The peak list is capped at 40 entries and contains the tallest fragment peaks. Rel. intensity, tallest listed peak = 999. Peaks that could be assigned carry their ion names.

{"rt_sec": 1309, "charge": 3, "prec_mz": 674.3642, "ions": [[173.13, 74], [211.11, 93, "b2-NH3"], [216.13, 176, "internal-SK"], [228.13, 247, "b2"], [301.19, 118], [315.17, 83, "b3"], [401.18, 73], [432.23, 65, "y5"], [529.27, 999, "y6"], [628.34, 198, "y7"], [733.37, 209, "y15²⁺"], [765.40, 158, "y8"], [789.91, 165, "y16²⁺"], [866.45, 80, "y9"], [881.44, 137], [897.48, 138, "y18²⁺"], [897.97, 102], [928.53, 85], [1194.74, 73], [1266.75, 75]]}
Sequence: VQSKIGSLDNITHVPGGGNK
Match probability: 0.99
Modifications: none | Chemical formula: C86H145N27O29 | Monoisotopic mass: 2020.0702 Da | Mass error: +0.3 ppm | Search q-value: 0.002 | Measured neutral mass: 2020.071 Da | Residues the ladder does not order: V1-Q2, G6-I11, G16-K20

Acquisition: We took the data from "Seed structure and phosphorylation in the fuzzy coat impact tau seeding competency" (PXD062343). In terms of species, the sample is from Homo sapiens. Conditions of this sample: treatment: CK1 delta kinase. Protease for the digest: trypsin. Fragmentation was carried out by HCD, with Orbitrap Exploris 480 as the instrument.